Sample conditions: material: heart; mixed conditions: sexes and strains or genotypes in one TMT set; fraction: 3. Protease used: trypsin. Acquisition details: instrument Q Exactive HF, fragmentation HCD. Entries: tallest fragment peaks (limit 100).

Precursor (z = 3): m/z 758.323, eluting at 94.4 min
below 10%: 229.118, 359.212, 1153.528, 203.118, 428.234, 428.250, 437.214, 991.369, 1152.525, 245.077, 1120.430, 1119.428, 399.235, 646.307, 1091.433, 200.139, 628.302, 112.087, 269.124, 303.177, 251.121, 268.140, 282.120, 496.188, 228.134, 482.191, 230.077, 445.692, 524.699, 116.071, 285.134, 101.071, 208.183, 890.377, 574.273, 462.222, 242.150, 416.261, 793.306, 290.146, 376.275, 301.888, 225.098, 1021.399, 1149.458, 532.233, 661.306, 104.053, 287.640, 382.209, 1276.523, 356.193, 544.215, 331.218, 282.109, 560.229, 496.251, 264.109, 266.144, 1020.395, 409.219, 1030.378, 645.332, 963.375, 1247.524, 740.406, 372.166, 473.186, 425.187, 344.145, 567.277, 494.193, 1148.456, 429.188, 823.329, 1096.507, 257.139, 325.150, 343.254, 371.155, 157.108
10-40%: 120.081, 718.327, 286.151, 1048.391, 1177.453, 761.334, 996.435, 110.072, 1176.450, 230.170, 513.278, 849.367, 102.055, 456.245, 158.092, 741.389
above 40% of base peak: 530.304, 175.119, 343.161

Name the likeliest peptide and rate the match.
* [TMT6plex]-ECPSDECGAGVFMGSHFDR 0.99

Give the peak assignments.
175.119 [y1 +R], 290.146 [y2 +D], 437.214 [y3 +F], 574.273 [y4 +H], 287.640 [y4++], 661.306 [y5 +S], 718.327 [y6 +G], 849.367 [y7 +M], 425.187 [y7++], 996.435 [y8 +F], 1152.525 [y10 +GV], 359.212 [b1 +[TMT6plex]-E], 462.222 [b2 +C], 646.307 [b4 +PS], 761.334 [b5 +D], 890.377 [b6 +E], 157.108 [y1-H2O], 158.092 [y1-NH3], 628.302 [b4-H2O], 331.218 [a1], 228.134 [internal-AGV], 264.109 [internal-GSH-H2O], 282.120 [internal-GSH], 372.166 [internal-SHF], 429.188 [internal-GSHF], 102.055 [imm. E], 104.053 [imm. M], 110.072 [imm. H], 112.087 [imm. R-NH3], 120.081 [imm. F], 230.170 [intact tag], 1153.528 [y10 iso1]

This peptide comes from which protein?
Ubiquitin-ribosomal protein eS31 fusion protein (Rps27a, P62983), residues 120 to 138.

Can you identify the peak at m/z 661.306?
The ion at m/z 661.306 is y5, corresponding to the last 5 residues (SHFDR), charge 1+.

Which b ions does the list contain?
b1, b2, b4, b5 and b6.